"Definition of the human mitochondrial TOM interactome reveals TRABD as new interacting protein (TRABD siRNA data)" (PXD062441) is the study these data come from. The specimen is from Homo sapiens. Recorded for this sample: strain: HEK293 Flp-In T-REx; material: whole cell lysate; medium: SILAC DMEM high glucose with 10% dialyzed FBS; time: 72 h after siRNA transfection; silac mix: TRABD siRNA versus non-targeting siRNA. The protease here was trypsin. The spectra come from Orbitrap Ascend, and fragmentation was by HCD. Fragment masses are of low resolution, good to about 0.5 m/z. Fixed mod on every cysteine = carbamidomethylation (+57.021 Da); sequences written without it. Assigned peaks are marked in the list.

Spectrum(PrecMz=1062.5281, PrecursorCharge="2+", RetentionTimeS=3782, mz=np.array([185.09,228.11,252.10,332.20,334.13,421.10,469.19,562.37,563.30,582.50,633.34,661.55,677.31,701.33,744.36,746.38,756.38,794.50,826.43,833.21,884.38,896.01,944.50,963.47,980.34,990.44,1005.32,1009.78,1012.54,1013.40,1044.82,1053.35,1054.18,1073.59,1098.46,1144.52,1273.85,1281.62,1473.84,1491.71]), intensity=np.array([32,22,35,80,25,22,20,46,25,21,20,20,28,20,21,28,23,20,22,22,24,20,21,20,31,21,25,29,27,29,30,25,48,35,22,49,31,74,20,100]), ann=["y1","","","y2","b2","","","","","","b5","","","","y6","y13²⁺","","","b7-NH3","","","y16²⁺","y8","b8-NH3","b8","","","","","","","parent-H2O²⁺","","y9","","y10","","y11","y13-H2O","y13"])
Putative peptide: WFNGQPIHAELSPVTDFR[+10.0083], 0.99
Modified residues: a heavy SILAC label on R18
Backbone bonds with an ion: 9 of 17
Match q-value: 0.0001
Species: Homo sapiens
Neutral mass: 2123.042 Da